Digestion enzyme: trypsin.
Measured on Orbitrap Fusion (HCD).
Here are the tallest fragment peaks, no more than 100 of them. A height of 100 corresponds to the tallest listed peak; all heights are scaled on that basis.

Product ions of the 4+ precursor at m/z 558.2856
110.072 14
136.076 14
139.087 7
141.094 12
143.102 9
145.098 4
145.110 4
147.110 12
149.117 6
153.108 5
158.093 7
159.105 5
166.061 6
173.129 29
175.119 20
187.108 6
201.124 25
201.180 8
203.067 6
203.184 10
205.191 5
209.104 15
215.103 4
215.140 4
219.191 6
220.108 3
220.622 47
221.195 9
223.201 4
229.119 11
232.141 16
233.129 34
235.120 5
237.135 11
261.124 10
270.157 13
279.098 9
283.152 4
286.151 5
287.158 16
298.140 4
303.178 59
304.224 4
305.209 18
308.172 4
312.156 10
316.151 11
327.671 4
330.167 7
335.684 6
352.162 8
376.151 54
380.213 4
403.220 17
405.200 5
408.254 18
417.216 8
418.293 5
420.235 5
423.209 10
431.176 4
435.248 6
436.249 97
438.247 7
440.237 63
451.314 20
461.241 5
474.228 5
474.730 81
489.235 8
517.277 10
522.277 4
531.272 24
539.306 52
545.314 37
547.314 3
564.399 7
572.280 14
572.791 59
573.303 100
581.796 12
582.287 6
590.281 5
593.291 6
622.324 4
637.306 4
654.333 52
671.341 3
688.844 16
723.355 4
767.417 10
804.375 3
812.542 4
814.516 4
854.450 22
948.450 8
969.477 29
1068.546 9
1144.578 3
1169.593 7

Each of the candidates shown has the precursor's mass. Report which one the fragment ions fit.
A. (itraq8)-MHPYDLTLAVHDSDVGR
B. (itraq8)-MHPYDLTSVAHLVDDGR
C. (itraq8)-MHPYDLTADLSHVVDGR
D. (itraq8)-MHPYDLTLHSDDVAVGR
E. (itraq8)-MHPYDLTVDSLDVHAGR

Final answer: E, (itraq8)-MHPYDLTVDSLDVHAGR. The b and y ion matches total 13 for A, 13 for B, 14 for C, 13 for D and 23 for E.

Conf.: almost certain
Fragment annotation: 110.072 immonium H | 136.076 immonium Y | 158.093 y1-NH3 | 173.129 TV-CO internal | 175.119 y1 | 187.108 VD-CO internal | 201.124 TV internal | 203.067 DS internal | 209.104 HA internal | 215.103 VD internal | 215.140 LT internal | 220.622 y4^2 | 229.119 DL internal | 232.141 y2 | 233.129 PY-CO internal | 235.120 HP internal | 237.135 VH internal | 261.124 PY internal | 270.157 y5^2 | 279.098 YD internal | 286.151 y3-NH3 | 287.158 b2^2 | 298.140 TVD-H2O internal | 303.178 y3 | 308.172 VHA internal | 312.156 DLT-H2O internal | 316.151 TVD internal | 327.671 y6^2 | 330.167 DLT internal | 335.684 b3^2 | 352.162 DVH internal | 376.151 PYD internal | 417.216 b4^2 | 423.209 y4-NH3 | 431.176 DSLD internal | 436.249 b1 | 440.237 y4 | 474.730 b5^2 | 489.235 PYDL internal | 522.277 y5-NH3 | 531.272 b6^2 | 539.306 y5 | 545.314 a2 | 572.791 b7-H2O^2 | 581.796 b7^2 | 590.281 PYDLT internal | 622.324 b8-H2O^2 | 637.306 y6-NH3 | 654.333 y6 | 688.844 b9^2 | 723.355 b10-H2O^2 | 767.417 y7 | 854.450 y8 | 948.450 b5 | 969.477 y9 | 1068.546 y10 | 1144.578 b7-H2O | 1169.593 y11